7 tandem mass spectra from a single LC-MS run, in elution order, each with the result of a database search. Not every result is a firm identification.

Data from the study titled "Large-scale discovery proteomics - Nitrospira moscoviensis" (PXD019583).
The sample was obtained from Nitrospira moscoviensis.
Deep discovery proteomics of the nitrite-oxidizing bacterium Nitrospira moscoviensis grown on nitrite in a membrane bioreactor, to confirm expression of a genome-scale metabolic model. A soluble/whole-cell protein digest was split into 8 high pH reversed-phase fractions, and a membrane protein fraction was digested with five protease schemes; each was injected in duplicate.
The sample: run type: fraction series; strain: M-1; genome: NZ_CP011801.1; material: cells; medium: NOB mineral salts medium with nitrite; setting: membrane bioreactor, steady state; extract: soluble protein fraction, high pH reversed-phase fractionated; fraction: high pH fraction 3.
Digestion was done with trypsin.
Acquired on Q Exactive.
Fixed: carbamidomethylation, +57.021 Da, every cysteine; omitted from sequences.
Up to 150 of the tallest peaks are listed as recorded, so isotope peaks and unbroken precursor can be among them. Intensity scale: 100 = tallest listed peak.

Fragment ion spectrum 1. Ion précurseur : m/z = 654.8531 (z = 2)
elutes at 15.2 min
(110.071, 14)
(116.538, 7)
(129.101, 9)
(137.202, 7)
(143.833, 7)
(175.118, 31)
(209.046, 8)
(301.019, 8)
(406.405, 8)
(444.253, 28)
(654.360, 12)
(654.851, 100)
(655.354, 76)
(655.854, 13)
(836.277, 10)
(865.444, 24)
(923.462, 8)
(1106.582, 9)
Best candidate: ITLHREDTPAR
Conf.: 0.60
Fragment assignments: 175.118 (y1); 444.253 (y4); 865.444 (b7); 654.851 (precursor++); 110.071 (imm H); 655.354 (precursor++ 13C); 655.854 (precursor++ 13C2)

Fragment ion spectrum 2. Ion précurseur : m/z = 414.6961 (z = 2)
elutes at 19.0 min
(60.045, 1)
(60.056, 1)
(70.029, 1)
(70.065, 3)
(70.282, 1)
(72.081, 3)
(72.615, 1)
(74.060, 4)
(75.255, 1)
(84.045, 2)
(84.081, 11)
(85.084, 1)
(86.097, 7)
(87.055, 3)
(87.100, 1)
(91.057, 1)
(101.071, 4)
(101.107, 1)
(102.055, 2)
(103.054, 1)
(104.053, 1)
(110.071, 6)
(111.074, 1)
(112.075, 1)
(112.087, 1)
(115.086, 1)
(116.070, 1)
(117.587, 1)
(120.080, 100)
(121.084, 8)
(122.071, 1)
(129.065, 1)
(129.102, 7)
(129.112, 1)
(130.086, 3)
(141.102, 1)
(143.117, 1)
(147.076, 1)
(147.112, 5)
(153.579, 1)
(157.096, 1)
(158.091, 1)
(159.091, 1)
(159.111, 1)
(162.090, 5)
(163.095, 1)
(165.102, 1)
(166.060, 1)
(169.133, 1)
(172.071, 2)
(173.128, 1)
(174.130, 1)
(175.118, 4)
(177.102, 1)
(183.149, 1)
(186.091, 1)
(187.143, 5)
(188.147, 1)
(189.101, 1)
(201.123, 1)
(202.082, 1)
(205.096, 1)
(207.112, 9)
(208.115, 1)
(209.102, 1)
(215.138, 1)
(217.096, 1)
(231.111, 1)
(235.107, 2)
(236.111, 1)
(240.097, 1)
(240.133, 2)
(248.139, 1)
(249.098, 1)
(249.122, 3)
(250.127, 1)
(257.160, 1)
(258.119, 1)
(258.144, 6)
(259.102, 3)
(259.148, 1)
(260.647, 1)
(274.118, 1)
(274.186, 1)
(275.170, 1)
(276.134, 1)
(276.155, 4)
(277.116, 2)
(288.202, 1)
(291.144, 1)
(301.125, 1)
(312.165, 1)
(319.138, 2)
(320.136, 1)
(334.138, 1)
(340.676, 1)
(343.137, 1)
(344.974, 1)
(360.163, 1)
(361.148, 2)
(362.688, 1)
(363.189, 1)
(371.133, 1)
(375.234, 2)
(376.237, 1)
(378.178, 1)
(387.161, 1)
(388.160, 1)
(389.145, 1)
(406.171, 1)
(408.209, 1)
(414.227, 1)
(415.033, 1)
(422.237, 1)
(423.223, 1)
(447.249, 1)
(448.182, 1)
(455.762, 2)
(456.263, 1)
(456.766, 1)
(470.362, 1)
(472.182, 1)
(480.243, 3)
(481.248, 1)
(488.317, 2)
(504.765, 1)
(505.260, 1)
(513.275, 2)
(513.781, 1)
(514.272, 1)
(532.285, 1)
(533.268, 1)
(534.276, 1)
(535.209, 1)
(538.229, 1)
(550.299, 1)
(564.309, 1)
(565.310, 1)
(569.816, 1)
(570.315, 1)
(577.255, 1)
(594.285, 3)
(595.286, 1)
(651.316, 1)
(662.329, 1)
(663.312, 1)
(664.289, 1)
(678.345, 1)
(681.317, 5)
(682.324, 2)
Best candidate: FSNGFEK
Conf.: 0.99
Share of listed intensity explained: 66%; Taxon: Nitrospira moscoviensis
Fragment assignments: 147.112 (y1); 276.155 (y2); 423.223 (y3); 480.243 (y4); 594.285 (y5); 681.317 (y6); 235.107 (b2); 406.171 (b4); 129.102 (y1-H2O); 130.086 (y1-NH3); 258.144 (y2-H2O); 577.255 (y5-NH3); 663.312 (y6-H2O); 664.289 (y6-NH3); 217.096 (b2-H2O); 388.160 (b4-H2O); 389.145 (b4-NH3); 207.112 (a2); 378.178 (a4); 172.071 (NG internal); 177.102 (GF-CO internal); 202.082 (SN internal); 205.096 (GF internal); 249.122 (FE-CO internal); 259.102 (SNG internal); 277.116 (FE internal); 319.138 (NGF internal); 334.138 (GFE internal); 448.182 (NGFE internal); 60.045 (imm S); 84.045 (imm E-H2O); 84.081 (imm K-NH3); 87.055 (imm N); 101.107 (imm K); 102.055 (imm E); 120.080 (imm F); 85.084 (imm K-NH3 13C); 121.084 (imm F 13C); 208.115 (a2 13C); 236.111 (b2 13C); 250.127 (FE-CO internal 13C); 259.148 (y2-H2O 13C); 481.248 (y4 13C); 595.286 (y5 13C); 682.324 (y6 13C)

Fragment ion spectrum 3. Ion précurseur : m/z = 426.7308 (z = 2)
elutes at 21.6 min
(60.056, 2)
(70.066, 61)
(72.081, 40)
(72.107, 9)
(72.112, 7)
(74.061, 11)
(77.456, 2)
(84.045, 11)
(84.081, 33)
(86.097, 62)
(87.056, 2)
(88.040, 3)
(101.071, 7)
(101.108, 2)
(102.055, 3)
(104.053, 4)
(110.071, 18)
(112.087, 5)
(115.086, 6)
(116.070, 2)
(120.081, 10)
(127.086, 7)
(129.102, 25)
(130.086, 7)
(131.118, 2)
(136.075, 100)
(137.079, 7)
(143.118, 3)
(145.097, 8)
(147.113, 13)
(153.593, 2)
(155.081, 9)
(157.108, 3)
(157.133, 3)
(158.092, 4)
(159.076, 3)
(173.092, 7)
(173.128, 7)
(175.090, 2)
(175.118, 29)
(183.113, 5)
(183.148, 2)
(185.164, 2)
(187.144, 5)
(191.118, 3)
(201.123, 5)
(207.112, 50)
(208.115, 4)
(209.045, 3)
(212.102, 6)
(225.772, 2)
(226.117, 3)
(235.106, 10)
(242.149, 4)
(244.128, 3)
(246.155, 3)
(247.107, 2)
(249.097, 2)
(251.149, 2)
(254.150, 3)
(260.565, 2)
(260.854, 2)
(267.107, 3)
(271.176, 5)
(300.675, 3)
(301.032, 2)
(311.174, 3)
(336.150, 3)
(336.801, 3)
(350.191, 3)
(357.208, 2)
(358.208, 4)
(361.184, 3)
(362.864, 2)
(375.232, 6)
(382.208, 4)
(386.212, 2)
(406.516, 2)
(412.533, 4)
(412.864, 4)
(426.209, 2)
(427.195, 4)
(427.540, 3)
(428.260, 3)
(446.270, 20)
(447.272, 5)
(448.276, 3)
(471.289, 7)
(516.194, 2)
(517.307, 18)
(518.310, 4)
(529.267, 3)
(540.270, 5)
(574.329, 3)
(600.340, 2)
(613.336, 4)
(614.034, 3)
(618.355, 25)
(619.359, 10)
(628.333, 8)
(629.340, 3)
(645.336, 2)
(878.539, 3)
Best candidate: AYTAASLR
Conf.: 0.99
Share of listed intensity explained: 52%; Taxon: Nitrospira moscoviensis
Fragment assignments: 175.118 (y1); 375.232 (y3); 446.270 (y4); 517.307 (y5); 618.355 (y6); 235.106 (b2); 336.150 (b3); 157.108 (y1-H2O); 158.092 (y1-NH3); 271.176 (y2-NH3); 358.208 (y3-NH3); 428.260 (y4-H2O); 600.340 (y6-H2O); 300.675 (y6-H2O++); 382.208 (y7-H2O++); 207.112 (a2); 145.097 (TA-CO internal); 155.081 (TA-H2O internal); 159.076 (AS internal); 173.092 (TA internal); 173.128 (SL-CO internal); 183.113 (SL-H2O internal); 201.123 (SL internal); 226.117 (TAA-H2O internal); 244.128 (TAA internal); 74.061 (imm T); 86.097 (imm L/I); 112.087 (imm R-NH3); 136.075 (imm Y); 137.079 (imm Y 13C); 208.115 (a2 13C); 447.272 (y4 13C); 448.276 (y4 13C2); 518.310 (y5 13C); 619.359 (y6 13C)

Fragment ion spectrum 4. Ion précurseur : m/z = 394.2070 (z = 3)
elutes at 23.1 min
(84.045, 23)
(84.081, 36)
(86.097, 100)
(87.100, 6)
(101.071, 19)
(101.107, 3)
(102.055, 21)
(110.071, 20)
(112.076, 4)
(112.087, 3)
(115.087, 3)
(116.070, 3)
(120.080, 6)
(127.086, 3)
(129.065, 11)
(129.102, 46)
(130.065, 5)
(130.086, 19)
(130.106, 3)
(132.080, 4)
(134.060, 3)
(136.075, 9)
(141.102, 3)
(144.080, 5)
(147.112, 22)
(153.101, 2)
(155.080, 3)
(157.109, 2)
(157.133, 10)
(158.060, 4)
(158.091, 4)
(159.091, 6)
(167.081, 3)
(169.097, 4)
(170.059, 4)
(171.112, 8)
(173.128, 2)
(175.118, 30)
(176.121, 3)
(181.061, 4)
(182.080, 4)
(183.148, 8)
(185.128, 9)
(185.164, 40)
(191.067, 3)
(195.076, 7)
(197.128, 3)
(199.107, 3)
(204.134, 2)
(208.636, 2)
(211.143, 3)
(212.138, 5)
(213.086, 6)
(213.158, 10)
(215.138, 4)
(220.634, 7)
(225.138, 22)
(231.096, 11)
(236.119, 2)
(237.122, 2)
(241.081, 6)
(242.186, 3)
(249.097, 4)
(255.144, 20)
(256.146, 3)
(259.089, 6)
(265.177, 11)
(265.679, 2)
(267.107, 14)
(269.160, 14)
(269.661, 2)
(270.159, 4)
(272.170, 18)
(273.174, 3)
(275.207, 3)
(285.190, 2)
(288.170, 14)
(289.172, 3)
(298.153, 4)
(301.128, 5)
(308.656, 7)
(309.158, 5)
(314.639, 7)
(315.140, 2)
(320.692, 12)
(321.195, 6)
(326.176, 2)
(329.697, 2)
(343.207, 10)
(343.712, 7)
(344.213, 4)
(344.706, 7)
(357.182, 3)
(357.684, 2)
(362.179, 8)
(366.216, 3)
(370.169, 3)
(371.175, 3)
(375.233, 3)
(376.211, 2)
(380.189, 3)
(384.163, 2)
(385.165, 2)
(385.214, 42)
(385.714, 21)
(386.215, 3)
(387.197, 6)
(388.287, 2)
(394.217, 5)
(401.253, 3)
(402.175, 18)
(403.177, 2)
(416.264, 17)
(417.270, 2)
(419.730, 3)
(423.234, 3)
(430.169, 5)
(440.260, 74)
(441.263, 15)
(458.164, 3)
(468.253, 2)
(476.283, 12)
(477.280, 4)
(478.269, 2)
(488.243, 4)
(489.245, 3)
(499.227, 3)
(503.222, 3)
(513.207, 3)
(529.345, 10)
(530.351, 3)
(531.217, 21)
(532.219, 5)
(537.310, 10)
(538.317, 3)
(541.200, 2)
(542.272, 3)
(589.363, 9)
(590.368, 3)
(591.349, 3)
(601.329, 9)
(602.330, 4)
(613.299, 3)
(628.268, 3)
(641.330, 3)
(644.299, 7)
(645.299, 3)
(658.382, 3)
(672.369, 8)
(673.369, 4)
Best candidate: TYHELPPAPR
Conf.: 0.99
Share of listed intensity explained: 39%; Taxon: Nitrospira moscoviensis
Fragment assignments: 175.118 (y1); 272.170 (y2); 343.207 (y3); 440.260 (y4); 220.634 (y4++); 537.310 (y5); 269.160 (y5++); 402.175 (b3); 531.217 (b4); 644.299 (b5); 157.109 (y1-H2O); 158.091 (y1-NH3); 255.144 (y2-NH3); 423.234 (y4-NH3); 384.163 (b3-H2O); 513.207 (b4-H2O); 237.122 (a2); 503.222 (a4); 362.179 (HEL-H2O internal); 380.189 (HEL internal); 430.169 (YHE internal); 84.045 (imm E-H2O); 86.097 (imm L/I); 102.055 (imm E); 110.071 (imm H); 112.087 (imm R-NH3); 136.075 (imm Y); 87.100 (imm L/I 13C); 176.121 (y1 13C); 256.146 (y2-NH3 13C); 269.661 (y5++ 13C); 273.174 (y2 13C); 344.213 (y3 13C); 403.177 (b3 13C); 441.263 (y4 13C); 532.219 (b4 13C); 538.317 (y5 13C); 645.299 (b5 13C)
Probably co-isolated: IALTPDR/2 at m/z 393.23, with 185.128 (b2); 387.197 (y3); 488.243 (y4); 601.329 (y5); 672.369 (y6)

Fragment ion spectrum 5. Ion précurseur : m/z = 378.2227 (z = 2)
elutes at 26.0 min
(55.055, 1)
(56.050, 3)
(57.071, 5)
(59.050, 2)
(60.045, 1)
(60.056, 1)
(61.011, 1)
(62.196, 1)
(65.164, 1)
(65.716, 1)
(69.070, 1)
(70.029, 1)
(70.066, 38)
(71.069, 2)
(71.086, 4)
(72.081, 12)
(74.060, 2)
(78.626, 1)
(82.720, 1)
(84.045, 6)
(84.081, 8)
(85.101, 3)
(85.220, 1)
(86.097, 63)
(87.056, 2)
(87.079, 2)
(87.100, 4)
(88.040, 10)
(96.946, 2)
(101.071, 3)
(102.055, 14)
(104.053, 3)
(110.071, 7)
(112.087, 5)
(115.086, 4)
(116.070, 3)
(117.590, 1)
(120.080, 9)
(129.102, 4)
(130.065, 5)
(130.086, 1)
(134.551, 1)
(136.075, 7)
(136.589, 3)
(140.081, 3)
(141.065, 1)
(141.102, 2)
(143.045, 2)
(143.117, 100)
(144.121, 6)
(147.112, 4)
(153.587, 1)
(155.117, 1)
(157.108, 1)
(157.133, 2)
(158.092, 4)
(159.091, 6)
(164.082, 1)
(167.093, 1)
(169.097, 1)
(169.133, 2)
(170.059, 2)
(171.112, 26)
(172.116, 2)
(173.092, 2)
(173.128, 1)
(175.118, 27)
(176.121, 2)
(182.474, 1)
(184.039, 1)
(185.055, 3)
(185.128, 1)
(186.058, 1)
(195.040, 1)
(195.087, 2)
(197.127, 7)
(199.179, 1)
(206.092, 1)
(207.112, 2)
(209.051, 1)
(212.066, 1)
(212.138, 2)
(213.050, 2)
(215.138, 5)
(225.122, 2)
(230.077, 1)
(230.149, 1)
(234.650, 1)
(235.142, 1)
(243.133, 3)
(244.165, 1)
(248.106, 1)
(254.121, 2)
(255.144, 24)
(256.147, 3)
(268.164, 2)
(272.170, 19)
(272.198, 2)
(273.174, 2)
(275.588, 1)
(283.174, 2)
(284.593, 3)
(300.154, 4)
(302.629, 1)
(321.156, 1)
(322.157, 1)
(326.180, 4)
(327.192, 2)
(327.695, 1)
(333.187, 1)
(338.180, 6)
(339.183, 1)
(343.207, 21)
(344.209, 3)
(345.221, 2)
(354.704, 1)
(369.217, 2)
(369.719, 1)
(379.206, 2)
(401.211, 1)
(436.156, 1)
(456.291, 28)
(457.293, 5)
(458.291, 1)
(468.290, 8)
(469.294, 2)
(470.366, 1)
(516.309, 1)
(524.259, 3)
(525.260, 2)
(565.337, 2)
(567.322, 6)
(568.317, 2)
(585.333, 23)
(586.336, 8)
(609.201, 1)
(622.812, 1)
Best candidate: GLELAPR
Conf.: 0.98
Share of listed intensity explained: 67%; Taxon: Nitrospira moscoviensis
Fragment assignments: 175.118 (y1); 272.170 (y2); 343.207 (y3); 456.291 (y4); 585.333 (y5); 171.112 (b2); 300.154 (b3); 157.108 (y1-H2O); 158.092 (y1-NH3); 255.144 (y2-NH3); 326.180 (y3-NH3); 567.322 (y5-H2O); 143.117 (a2); 369.217 (precursor-H2O++); 141.102 (AP-CO internal); 157.133 (LA-CO internal); 169.097 (AP internal); 185.128 (LA internal); 215.138 (LE-CO internal); 225.122 (LE-H2O internal); 243.133 (LE internal); 70.066 (imm P); 84.045 (imm E-H2O); 86.097 (imm L/I); 102.055 (imm E); 112.087 (imm R-NH3); 71.069 (imm P 13C); 87.100 (imm L/I 13C); 144.121 (a2 13C); 172.116 (b2 13C); 176.121 (y1 13C); 256.147 (y2-NH3 13C); 273.174 (y2 13C); 344.209 (y3 13C); 369.719 (precursor-H2O++ 13C); 457.293 (y4 13C); 586.336 (y5 13C)

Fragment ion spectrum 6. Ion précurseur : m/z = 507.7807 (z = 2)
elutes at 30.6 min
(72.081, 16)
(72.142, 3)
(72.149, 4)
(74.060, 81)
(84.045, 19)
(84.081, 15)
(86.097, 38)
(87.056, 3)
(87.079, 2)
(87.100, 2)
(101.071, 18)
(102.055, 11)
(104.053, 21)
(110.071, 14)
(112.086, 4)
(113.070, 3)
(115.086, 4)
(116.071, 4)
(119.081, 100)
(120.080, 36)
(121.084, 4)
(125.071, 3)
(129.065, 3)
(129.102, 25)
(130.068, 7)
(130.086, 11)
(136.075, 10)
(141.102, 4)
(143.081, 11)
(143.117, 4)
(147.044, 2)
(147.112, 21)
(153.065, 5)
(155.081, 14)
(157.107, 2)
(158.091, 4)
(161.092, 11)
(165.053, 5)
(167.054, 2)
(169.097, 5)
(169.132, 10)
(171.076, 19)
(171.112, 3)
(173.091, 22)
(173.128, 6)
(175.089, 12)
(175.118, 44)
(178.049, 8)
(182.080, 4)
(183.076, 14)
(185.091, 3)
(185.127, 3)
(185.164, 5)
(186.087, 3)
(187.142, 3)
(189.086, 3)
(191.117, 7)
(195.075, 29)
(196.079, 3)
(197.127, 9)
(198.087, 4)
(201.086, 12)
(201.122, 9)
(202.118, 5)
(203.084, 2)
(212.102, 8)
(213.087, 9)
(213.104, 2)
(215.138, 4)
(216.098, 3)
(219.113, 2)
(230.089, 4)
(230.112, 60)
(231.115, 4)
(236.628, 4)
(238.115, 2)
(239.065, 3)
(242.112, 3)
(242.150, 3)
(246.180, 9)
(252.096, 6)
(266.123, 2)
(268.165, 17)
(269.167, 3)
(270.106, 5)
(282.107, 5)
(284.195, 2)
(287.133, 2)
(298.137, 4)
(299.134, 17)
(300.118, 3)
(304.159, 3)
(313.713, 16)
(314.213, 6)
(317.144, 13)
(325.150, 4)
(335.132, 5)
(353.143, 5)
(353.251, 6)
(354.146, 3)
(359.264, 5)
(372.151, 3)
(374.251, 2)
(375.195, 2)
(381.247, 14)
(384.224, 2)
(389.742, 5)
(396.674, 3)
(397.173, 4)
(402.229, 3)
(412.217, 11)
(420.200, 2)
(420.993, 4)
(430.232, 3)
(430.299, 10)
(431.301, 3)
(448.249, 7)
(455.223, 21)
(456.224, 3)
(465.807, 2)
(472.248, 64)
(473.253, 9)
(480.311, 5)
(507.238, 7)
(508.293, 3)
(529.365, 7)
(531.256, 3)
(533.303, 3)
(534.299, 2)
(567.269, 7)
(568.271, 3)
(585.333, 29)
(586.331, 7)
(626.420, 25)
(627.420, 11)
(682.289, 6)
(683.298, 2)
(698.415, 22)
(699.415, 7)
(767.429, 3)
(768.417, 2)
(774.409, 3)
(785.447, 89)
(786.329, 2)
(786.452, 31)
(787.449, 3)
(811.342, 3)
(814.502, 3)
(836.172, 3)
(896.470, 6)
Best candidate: TQSLLPAER
Conf.: 0.99
Share of listed intensity explained: 49%; Taxon: Nitrospira moscoviensis
Fragment assignments: 175.118 (y1); 304.159 (y2); 375.195 (y3); 472.248 (y4); 236.628 (y4++); 585.333 (y5); 698.415 (y6); 785.447 (y7); 230.112 (b2); 317.144 (b3); 430.232 (b4); 157.107 (y1-H2O); 158.091 (y1-NH3); 287.133 (y2-NH3); 455.223 (y4-NH3); 768.417 (y7-NH3); 384.224 (y7-H2O++); 448.249 (y8-H2O++); 212.102 (b2-H2O); 213.087 (b2-NH3); 299.134 (b3-H2O); 300.118 (b3-NH3); 412.217 (b4-H2O); 74.060 (a1); 202.118 (a2); 402.229 (a4); 141.102 (PA-CO internal); 169.097 (PA internal); 173.091 (AE-CO internal); 173.128 (SL-CO internal); 183.076 (AE-H2O internal); 198.087 (QS-H2O internal); 201.086 (AE internal); 201.122 (SL internal); 216.098 (QS internal); 298.137 (PAE internal); 84.045 (imm E-H2O); 86.097 (imm L/I); 101.071 (imm Q); 102.055 (imm E); 112.086 (imm R-NH3); 87.100 (imm L/I 13C); 213.104 (b2-H2O 13C); 231.115 (b2 13C); 456.224 (y4-NH3 13C); 473.253 (y4 13C); 586.331 (y5 13C); 699.415 (y6 13C); 786.452 (y7 13C); 787.449 (y7 13C2)

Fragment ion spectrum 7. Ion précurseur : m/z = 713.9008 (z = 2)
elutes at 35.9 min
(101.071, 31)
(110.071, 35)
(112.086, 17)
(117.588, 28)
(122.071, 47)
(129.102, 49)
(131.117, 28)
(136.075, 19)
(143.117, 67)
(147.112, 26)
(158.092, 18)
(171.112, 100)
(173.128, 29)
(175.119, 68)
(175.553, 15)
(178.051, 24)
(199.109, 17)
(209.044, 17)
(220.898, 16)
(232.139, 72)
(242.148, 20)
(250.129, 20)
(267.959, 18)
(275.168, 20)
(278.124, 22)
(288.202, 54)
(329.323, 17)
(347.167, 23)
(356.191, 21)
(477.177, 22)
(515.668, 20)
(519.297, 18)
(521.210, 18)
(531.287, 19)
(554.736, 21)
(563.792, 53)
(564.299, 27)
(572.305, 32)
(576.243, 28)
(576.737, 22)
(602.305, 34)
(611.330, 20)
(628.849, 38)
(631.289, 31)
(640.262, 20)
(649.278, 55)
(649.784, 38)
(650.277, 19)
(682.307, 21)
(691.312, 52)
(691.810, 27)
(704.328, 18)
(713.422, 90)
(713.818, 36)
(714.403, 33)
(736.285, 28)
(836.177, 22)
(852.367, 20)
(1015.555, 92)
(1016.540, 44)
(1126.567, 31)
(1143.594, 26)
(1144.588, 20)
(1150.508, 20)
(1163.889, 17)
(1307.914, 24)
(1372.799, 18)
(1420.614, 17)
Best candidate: AVLQGGELKNEIR
Conf.: 0.99
Share of listed intensity explained: 34%; Taxon: Nitrospira moscoviensis
Fragment assignments: 175.119 (y1); 288.202 (y2); 531.287 (y4); 1015.555 (y9); 1143.594 (y10); 572.305 (y10++); 628.849 (y11++); 171.112 (b2); 158.092 (y1-NH3); 1126.567 (y10-NH3); 563.792 (y10-NH3++); 143.117 (a2); 356.191 (LQGG internal); 101.071 (imm Q); 112.086 (imm R-NH3); 564.299 (y10-NH3++ 13C); 1144.588 (y10 13C)